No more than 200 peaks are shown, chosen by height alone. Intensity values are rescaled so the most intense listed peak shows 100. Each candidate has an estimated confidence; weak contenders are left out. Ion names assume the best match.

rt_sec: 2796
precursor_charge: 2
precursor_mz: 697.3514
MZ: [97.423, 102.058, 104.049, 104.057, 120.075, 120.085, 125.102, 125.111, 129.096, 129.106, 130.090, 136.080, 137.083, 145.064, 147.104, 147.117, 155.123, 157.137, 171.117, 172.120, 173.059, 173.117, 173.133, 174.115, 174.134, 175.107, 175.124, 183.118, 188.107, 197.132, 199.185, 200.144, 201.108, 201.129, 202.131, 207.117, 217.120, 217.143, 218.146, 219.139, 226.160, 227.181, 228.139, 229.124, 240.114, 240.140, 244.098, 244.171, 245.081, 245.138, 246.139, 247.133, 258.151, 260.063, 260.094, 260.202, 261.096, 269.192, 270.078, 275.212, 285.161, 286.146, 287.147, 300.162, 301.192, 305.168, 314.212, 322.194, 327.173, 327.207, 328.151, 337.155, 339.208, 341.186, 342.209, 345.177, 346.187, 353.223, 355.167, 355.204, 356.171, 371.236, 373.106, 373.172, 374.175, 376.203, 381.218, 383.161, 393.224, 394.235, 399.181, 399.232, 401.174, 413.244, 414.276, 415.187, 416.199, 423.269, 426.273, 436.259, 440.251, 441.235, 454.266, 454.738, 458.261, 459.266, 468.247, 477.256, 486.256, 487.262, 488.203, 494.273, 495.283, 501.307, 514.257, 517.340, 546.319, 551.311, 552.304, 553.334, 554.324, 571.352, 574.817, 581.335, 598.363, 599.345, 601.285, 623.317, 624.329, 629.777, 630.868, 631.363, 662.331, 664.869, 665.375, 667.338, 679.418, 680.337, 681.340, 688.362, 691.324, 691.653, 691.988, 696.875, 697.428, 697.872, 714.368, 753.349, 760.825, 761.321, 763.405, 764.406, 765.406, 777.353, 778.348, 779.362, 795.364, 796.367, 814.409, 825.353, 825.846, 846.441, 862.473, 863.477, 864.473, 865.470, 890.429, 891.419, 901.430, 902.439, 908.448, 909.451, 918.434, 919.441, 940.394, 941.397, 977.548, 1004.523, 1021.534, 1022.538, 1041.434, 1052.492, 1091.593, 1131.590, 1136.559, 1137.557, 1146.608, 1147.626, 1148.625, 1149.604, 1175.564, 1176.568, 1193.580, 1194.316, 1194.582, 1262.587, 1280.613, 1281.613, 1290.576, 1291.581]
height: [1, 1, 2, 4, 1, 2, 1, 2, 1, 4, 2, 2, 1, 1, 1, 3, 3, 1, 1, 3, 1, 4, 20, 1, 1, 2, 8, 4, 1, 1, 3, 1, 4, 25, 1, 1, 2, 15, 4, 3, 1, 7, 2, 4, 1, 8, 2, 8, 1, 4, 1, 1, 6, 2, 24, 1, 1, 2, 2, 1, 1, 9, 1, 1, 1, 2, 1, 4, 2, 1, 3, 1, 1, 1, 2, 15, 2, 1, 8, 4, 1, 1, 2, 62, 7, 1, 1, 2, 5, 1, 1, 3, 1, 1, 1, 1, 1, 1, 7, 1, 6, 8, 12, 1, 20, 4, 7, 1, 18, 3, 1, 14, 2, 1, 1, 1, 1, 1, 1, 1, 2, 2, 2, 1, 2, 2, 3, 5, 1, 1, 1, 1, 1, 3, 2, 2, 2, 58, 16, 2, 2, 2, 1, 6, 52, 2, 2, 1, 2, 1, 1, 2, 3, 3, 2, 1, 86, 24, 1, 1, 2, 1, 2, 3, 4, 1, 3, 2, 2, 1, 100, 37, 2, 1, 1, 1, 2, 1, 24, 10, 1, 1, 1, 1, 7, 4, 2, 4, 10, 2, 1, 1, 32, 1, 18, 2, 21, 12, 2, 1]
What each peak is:
102.058  immonium E
145.064  internal-SG
173.059  internal-GD
345.177  a4
373.172  b4
374.175  b4 13C
393.224  y3
415.187  internal-LDGE
458.261  a5
459.266  a5 13C
468.247  b5-18
486.256  b5
487.262  b5 13C
494.273  y4
495.283  y4 13C
571.352  a6
581.335  b6-18
599.345  b6
623.317  y5
624.329  y5 13C
662.331  y6-18
680.337  y6
681.340  y6 13C
714.368  b7
777.353  y7-18
778.348  y7-18 13C
779.362  y7-18 13C2
795.364  y7
796.367  y7 13C
891.419  y8-17
908.448  y8
909.451  y8 13C
1021.534  y9
1022.538  y9 13C
1136.559  y10
1137.557  y10 13C
1175.564  y11-18
1176.568  y11-18 13C
1193.580  y11
1194.582  y11 13C
1280.613  y12
1281.613  y12 13C
Rank 1: LSGDILDGETAFR - secure, 99%
Modifications: none
Elemental formula: C60H96N16O22
Calculated mass: 1392.6885 Da
Error: -0.2 ppm
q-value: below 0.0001
Source protein: Alanine--tRNA ligase (alaS, Q7N7A5)
Location: 386-398
Protein's organism: Photorhabdus laumondii

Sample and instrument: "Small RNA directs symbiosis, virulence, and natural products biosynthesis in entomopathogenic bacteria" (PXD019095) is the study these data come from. The sample was taken from Photorhabdus laumondii. Proteolytic enzyme: trypsin. Instrument | Q Exactive.